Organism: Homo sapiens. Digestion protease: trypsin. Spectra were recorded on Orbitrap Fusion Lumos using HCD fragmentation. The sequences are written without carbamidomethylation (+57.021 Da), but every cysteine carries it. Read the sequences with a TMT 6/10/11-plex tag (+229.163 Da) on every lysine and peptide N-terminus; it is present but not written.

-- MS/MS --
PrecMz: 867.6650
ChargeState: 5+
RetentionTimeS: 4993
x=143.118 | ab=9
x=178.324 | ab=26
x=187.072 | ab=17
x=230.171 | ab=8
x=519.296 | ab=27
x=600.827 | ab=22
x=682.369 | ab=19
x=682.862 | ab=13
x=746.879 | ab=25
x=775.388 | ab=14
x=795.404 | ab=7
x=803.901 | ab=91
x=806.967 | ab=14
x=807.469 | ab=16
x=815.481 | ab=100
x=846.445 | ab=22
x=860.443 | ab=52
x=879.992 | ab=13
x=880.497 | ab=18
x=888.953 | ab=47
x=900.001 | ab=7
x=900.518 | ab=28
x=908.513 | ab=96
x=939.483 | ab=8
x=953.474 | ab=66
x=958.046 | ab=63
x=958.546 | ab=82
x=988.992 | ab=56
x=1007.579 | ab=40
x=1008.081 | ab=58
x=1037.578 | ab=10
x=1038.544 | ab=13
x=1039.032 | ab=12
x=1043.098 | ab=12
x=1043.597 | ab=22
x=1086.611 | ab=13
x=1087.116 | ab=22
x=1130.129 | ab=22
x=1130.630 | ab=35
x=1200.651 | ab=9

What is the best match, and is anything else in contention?
1) ILTVEDHYYEGGIGEAVSSAVVGEPGITVTHLAVNRVPR: 99%

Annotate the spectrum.
187.072 -> EG internal | 230.171 -> intact tag | 519.296 -> b7²⁺ | 600.827 -> b8²⁺ | 746.879 -> b10²⁺ | 775.388 -> b11²⁺ | 803.901 -> b12²⁺ | 806.967 -> y15-NH3²⁺ | 807.469 -> y15-NH3²⁺ isotope | 815.481 -> y15²⁺ | 860.443 -> b13²⁺ | 888.953 -> b14²⁺ | 900.001 -> y17-NH3²⁺ | 900.518 -> b6 | 908.513 -> y17²⁺ | 953.474 -> b15²⁺ | 958.046 -> y18²⁺ | 958.546 -> y18²⁺ isotope | 988.992 -> b16²⁺ | 1007.579 -> y19²⁺ | 1008.081 -> y19²⁺ isotope | 1037.578 -> b7 | 1043.098 -> y20²⁺ | 1043.597 -> y20²⁺ isotope | 1086.611 -> y21²⁺ | 1087.116 -> y21²⁺ isotope | 1130.129 -> y22²⁺ | 1130.630 -> y22²⁺ isotope | 1200.651 -> b8

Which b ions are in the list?
b6, b7, b8, b10, b11, b12, b13, b14, b15 and b16.